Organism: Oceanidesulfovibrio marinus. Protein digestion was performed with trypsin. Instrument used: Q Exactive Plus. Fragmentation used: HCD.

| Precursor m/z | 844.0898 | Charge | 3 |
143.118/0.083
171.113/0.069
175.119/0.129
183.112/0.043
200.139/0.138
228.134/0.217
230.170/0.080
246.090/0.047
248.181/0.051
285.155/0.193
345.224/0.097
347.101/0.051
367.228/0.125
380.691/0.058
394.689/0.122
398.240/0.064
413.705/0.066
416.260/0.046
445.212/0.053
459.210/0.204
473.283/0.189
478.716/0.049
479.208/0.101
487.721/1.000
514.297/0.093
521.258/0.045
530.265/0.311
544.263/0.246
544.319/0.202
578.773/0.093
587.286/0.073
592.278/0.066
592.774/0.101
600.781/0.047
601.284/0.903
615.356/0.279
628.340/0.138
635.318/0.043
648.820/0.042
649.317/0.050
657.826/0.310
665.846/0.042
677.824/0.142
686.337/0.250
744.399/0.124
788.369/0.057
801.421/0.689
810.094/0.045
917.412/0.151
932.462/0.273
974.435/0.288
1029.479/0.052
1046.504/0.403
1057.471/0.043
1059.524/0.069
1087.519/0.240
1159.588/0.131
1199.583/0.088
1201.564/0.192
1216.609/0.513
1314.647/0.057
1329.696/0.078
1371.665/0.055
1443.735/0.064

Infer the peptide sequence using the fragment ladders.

Precursor neutral mass is 2529.248 Da (m/z 844.0898, charge state 3+).

y ions, from the C-terminus, starting at water plus a proton (19.018):
y1 175.119: +156.101 = R
y3 345.224: +170.105 = tentatively A + V, or G + L/I, order unknown
y4 416.260: +71.036 = A
y5 473.283: +57.023 = G
y6 544.319: +71.036 = A
y7 615.356: +71.037 = A
y8 744.399: +129.043 = E
y9 801.421: +57.022 = G
y10 932.462: +131.041 = M
y11 1046.504: +114.042 = N
y12 1159.588: +113.084 = L/I
y13 1216.609: +57.021 = G
y14 1329.696: +113.087 = L/I
y15 1443.735: +114.039 = N
Subtracting the last y ion from MH+: 1086.52 = a gap, left open

Stepping through the b ions from the N-terminus, beginning from a proton (1.007):
b1 367.228: +366.221 = H with the terminal +229.16
b2 514.297: +147.069 = F
b3 628.340: +114.043 = N
b4 788.369: +160.029 = C(+57.02)
b5 917.412: +129.043 = E
b6 974.435: +57.023 = G
b7 1087.519: +113.084 = L/I
b8 1201.564: +114.045 = N
b9 1314.647: +113.083 = L/I
b10 1371.665: +57.018 = G

Result: [TMT6plex]-HFNC[Carbamidomethyl]EGLNLGLNMGEAAGA[gap 170.105]R, incomplete where a mass is shown. I and L are not distinguished.

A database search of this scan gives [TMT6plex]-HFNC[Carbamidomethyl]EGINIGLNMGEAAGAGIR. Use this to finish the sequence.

GI accounts for the 170.105 gap (calc. 170.106).
Total: 2529.242 Da calculated, 2529.248 Da from the precursor.

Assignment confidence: 99%
Ion assignments:
175.12	y1
345.22	y3
416.26	y4
473.28	y5
544.32	y6
615.36	y7
744.40	y8
801.42	y9
932.46	y10
1046.50	y11
1159.59	y12
1216.61	y13
1329.70	y14
1443.74	y15
367.23	b1
514.30	b2
628.34	b3
788.37	b4
394.69	b4++
917.41	b5
459.21	b5++
974.44	b6
487.72	b6++
1087.52	b7
544.26	b7++
1201.56	b8
601.28	b8++
1314.65	b9
657.83	b9++
1371.67	b10
686.34	b10++
1199.58	y13-NH3
478.72	b6-H2O++
479.21	b6-NH3++
592.28	b8-H2O++
592.77	b8-NH3++
648.82	b9-H2O++
649.32	b9-NH3++
677.82	b10-NH3++
1059.52	a7
143.12	int GI-CO
171.11	int GI
200.14	int IN-CO
228.13	int IN
246.09	int NM
285.16	int GIN
347.10	int C[Carbamidomethyl]EG
398.24	int GINI
230.17	cleaved tag